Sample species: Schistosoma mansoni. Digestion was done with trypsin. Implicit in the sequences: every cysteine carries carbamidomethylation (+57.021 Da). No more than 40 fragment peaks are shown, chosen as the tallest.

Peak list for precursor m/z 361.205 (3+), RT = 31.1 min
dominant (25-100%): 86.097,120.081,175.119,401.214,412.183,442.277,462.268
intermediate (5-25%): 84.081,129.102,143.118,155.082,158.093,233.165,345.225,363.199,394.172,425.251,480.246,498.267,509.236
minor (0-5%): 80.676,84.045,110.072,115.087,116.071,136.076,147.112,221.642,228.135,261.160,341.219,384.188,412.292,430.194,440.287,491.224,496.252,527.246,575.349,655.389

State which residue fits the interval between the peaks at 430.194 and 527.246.
Subtraction gives 97.052, which matches the residue mass of proline (P) (97.053).

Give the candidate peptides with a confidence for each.
EGKDPLPGIR
Match confidence: very high, 99%
Alternatives: none found

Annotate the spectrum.
y1: 175.119
y3: 345.225
y4: 442.277
y4^2+: 221.642
b4: 430.194
b5: 527.246
y1-NH3: 158.093
y4-NH3: 425.251
b4-H2O: 412.183
b5-H2O: 509.236
int(PG): 155.082
immonium E-H2O: 84.045
immonium K-NH3: 84.081
immonium L/I: 86.097

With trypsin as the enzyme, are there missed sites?
1: after K3.